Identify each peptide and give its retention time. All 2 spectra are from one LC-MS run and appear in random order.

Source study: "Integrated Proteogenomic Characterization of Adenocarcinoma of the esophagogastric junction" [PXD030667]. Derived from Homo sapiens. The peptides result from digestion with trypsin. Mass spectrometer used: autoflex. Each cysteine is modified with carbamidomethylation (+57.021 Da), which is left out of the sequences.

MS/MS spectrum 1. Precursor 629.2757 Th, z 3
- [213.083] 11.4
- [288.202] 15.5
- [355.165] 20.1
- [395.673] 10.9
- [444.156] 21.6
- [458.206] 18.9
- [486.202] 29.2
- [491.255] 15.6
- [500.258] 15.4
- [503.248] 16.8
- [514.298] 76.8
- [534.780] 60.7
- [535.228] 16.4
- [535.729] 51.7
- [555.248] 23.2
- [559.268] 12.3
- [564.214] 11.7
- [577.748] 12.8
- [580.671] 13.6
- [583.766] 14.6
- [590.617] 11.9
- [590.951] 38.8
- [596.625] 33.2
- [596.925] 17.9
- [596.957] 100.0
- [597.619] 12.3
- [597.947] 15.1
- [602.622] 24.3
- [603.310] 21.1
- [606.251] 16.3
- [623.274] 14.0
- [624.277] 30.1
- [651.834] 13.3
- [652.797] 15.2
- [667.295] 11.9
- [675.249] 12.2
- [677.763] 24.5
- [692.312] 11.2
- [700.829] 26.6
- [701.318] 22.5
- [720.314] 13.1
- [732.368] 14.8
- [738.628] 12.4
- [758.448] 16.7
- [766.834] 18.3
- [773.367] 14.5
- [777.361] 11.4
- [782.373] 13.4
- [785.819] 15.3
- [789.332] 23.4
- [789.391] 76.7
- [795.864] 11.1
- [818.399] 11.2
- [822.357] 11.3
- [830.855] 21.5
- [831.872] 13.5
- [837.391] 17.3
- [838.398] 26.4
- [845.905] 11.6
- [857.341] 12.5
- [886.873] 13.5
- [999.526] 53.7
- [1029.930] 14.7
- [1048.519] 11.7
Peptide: PQEMPHS(ph)PLGSMPEIR
Posterior probability: 99%
Other contenders: none
Peak assignments: 288.202 (y2), 355.165 (b3), 444.156 (b7++), 458.206 (a4), 486.202 (b4), 491.255 (y9-H2O++), 500.258 (y9++), 514.298 (y4), 534.780 (y10-H3PO4++), 577.748 (b10++), 583.766 (y10++), 596.625 (precursor-H3PO4+++), 603.310 (y11-H3PO4++), 623.274 (precursor-H2O+++), 651.834 (y12-H3PO4++), 677.763 (b12-H2O++), 692.312 (y12-NH3++), 700.829 (y12++), 720.314 (b6), 732.368 (y6), 789.332 (b7-H3PO4), 789.391 (y7), 822.357 (y14-NH3++), 830.855 (y14++), 845.905 (y15-H3PO4++), 999.526 (y9)
Recorded at 43.9 min

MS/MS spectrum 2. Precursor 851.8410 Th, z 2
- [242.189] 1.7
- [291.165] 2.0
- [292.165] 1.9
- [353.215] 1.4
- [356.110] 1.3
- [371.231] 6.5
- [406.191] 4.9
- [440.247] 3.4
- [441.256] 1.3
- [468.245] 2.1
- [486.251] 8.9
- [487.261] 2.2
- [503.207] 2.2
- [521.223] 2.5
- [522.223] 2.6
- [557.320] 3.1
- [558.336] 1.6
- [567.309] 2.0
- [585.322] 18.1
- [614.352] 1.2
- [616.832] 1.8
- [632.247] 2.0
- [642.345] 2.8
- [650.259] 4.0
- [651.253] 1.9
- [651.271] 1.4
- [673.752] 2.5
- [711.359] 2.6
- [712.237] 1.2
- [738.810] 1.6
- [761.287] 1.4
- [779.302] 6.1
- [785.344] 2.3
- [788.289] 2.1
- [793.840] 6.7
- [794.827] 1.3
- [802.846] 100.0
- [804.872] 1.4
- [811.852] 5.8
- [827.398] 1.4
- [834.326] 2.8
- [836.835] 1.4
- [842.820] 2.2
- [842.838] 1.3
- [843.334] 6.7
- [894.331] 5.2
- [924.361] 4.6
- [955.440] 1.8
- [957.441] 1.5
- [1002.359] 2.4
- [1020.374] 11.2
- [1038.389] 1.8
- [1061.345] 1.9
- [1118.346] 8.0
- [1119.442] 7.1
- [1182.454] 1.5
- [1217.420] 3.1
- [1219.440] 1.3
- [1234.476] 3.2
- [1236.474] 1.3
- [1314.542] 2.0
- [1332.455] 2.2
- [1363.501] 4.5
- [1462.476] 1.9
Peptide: KIEDVGS(ph)DEEDDSGK
Posterior probability: 99%
Other contenders: none
Peak assignments: 242.189 (b2), 291.165 (y3), 353.215 (b3-H2O), 371.231 (b3), 406.191 (y4), 468.245 (b4-H2O), 486.251 (b4), 503.207 (y5-H2O), 521.223 (y5), 567.309 (b5-H2O), 585.322 (b5), 614.352 (a6), 632.247 (y6-H2O), 642.345 (b6), 650.259 (y6), 711.359 (b7-H3PO4), 738.810 (y14-H3PO4++), 761.287 (y7-H2O), 779.302 (y7), 802.846 (precursor-H3PO4++), 842.838 (precursor-H2O++), 843.334 (precursor-NH3++), 894.331 (y8), 924.361 (b8), 955.440 (b9-H3PO4), 1020.374 (y10-H3PO4), 1061.345 (y9), 1118.346 (y10), 1119.442 (y11-H3PO4), 1182.454 (b10), 1217.420 (y11), 1234.476 (y12-H3PO4), 1314.542 (b12-H3PO4), 1332.455 (y12), 1363.501 (y13-H3PO4)
Recorded at 17.1 min